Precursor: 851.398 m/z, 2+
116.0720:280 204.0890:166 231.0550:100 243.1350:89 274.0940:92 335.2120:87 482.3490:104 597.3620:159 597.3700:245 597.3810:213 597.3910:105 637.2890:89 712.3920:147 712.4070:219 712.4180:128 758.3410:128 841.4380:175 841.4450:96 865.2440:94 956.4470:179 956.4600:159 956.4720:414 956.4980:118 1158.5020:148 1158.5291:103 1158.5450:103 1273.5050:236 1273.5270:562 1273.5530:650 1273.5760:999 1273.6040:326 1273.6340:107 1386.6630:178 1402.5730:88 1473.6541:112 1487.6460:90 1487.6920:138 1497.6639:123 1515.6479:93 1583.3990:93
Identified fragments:
b11 1273.5530
b8 956.4720
y1 116.0720
b5 597.3700
b12 1386.6630
b7 841.4380
b6 712.3920
b13^2+ 758.3410
b13-H2O 1497.6639
b4 482.3490
b10 1158.5291
b11^2+ 637.2890
Candidate sequences:
  LRVLDDEDSDDLEAP | 0.99
Monoisotopic mass: 1700.7741 Da
Backbone bonds with an ion: 10 of 14
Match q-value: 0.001
Taxon: Homo sapiens
Neutral mass: 1700.781 Da
Residues whose order the peaks leave open: L1-L4, S9-D10

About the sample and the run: The sample material stems from Homo sapiens. Sample conditions: run type: fraction series; strain: IHW09084; material: HLA-homozygous B lymphoblastoid cells; medium: RPMI with 15% fetal bovine serum and sodium pyruvate; extract: HLA-DQ-bound peptides (SPVL3 antibody affinity eluate); fraction: RP-HPLC fraction 20. Measurement was carried out with no protease digestion. Which instrument? TripleTOF 5600.